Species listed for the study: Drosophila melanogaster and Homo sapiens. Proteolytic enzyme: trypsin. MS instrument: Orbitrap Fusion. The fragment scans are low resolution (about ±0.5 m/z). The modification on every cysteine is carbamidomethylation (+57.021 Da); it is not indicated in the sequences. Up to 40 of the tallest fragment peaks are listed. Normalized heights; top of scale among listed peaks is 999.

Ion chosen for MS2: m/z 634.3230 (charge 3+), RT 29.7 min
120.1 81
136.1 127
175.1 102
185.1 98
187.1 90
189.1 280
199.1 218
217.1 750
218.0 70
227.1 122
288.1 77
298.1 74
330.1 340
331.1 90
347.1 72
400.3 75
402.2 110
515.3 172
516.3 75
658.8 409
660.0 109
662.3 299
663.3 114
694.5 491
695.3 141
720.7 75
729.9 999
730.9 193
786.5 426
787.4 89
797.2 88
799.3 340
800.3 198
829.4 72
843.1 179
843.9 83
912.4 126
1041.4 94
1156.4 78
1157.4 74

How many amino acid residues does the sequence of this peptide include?
16 residues in total.

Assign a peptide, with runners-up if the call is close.
1. SELLAACDELHFLNLR: confident, 99%

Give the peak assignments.
120.1 Imm-F
175.1 y(1)
217.1 b(2)
288.1 y(2)
330.1 b(3)
400.3 y(6)++
402.2 y(3)
515.3 y(4)
516.3 y(4) M+1
658.8 y(10)++
662.3 y(5)
663.3 y(5) M+1
694.5 y(11)++
720.7 y(12)-H2O++
729.9 y(12)++
786.5 y(13)++
799.3 y(6)
800.3 y(6) M+1
843.1 y(14)++
912.4 y(7)
1041.4 y(8)
1156.4 y(9)

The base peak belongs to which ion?
m/z 729.9 is assigned as y(12)++, that is, the last 12 residues (AACDELHFLNLR), charge 2+.

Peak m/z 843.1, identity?
m/z 843.1: y(14)++, the last 14 residues (LLAACDELHFLNLR), charge 2+.

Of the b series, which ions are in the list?
b2 and b3.